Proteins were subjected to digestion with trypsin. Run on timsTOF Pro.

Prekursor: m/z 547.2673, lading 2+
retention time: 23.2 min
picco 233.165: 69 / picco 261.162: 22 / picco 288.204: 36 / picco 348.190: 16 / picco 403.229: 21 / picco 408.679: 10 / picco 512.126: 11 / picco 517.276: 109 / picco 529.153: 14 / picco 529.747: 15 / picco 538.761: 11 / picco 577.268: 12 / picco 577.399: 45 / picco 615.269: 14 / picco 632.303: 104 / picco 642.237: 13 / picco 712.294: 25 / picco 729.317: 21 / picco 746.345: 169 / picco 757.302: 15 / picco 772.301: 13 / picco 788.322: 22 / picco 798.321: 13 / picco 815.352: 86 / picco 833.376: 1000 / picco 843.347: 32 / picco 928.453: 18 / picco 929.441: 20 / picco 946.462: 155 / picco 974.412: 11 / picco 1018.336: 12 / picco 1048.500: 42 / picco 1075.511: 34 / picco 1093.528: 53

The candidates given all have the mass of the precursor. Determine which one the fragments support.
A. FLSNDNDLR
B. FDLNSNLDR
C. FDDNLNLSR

Result: A, FLSNDNDLR. The number of matched b and y ions is 10 for A, 4 for B and 1 for C.

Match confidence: 0.99
Assignments: a(2) 233.17 | b(2) 261.16 | y(2) 288.20 | b(3) 348.19 | y(3) 403.23 | y(7)-17^2+ 408.68 | y(4) 517.28 | precursor-17^2+ 538.76 | b(5) 577.27 | y(5)-17 615.27 | y(5) 632.30 | y(6)-17 729.32 | y(6) 746.35 | b(7)-18 788.32 | y(7) 833.38 | y(8)-18 928.45 | y(8)-17 929.44 | y(8) 946.46 | precursor 1093.53